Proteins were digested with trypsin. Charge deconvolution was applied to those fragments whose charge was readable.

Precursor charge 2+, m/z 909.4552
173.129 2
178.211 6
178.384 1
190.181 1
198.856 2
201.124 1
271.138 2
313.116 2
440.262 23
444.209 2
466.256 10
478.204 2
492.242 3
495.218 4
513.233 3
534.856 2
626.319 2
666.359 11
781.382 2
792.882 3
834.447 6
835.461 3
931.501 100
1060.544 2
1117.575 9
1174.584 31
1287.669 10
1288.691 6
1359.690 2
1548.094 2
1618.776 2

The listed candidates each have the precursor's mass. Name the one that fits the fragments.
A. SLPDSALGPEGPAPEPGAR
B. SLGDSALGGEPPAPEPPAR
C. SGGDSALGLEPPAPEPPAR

Answer: B
How many b and y ions match? 2 for A, 10 for B and 6 for C.

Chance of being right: 0.99
Fragment matches:
mz,ion
173.13,a2
201.12,b2
440.26,y4
466.26,y9++
492.24,internal-PPAPE
513.23,b6-H2O
626.32,b7-H2O
666.36,y6
834.45,y8
931.50,y9
1060.54,y10
1117.58,y11
1174.58,y12
1287.67,y13